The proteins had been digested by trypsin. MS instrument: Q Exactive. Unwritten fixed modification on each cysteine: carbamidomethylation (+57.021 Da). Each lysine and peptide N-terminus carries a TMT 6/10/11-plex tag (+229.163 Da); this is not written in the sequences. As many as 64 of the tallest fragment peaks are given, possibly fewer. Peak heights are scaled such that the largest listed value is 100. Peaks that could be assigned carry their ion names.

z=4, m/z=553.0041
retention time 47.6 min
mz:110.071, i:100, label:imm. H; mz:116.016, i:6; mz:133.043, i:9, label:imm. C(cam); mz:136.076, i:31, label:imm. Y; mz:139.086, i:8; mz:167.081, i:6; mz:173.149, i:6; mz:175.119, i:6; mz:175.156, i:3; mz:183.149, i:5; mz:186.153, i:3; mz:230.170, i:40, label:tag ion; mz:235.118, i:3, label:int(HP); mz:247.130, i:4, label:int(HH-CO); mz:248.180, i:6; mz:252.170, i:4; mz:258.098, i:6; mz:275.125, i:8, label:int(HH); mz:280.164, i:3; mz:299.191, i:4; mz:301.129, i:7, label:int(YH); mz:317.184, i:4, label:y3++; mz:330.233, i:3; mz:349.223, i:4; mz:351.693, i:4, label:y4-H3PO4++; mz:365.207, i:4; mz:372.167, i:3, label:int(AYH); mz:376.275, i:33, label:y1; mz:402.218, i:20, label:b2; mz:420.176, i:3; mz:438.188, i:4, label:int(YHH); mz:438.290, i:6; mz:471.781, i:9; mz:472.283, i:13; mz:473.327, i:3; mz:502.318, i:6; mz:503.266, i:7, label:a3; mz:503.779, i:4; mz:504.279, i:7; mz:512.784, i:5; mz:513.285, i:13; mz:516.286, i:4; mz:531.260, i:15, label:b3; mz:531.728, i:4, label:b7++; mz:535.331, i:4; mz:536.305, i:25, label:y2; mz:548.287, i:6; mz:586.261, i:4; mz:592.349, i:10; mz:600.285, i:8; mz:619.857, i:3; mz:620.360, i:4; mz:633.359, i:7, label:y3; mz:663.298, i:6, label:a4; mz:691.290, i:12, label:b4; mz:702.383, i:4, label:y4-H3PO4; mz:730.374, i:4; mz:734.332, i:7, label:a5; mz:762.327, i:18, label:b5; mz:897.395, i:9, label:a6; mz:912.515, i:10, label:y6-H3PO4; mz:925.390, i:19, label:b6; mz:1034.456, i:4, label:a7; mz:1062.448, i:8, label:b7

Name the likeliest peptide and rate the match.
  GDECAYHHPIS[+79.9663]PCK	high, 99%

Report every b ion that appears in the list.
b2, b3, b4, b5, b6 and b7.